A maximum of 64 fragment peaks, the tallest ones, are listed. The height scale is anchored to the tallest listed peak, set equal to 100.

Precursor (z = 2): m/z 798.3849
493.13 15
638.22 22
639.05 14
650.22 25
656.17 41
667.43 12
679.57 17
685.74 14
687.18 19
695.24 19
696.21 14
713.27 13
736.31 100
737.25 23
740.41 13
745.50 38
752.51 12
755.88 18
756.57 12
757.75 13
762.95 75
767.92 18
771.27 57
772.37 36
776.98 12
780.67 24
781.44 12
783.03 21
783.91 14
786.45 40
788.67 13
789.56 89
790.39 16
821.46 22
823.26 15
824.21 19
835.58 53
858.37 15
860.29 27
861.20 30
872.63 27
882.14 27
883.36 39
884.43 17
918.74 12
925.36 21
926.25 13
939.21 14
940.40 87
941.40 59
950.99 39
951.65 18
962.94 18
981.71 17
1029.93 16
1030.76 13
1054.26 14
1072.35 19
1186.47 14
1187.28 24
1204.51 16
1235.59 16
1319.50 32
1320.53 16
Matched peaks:
493.13	b4
638.22	b5-H2O
656.17	b5
695.24	b6-H2O
713.27	b6
736.31	y6
737.25	y6 13C
789.56	precursor-H2O++
860.29	b7
883.36	y7
884.43	y7 13C
940.40	y8
941.40	y8 13C
1186.47	y10-H2O
1204.51	y10
1235.59	b10
1319.50	y11
1320.53	y11 13C
Best match: LYDTYGFPYDLTK, probability 99%
Modified residues: none
Elemental formula: C77H106N14O23
Calculated mass: 1594.7555 Da
Precursor error: -0.2 ppm
Bonds covered: 7 of 12
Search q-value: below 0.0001

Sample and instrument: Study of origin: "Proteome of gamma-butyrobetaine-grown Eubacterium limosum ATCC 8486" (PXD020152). Organism of origin: Eubacterium limosum. Peptides were produced with trypsin as the protease. Mass spectrometer: Orbitrap Fusion. Fragment m/z values are accurate only to about 0.5.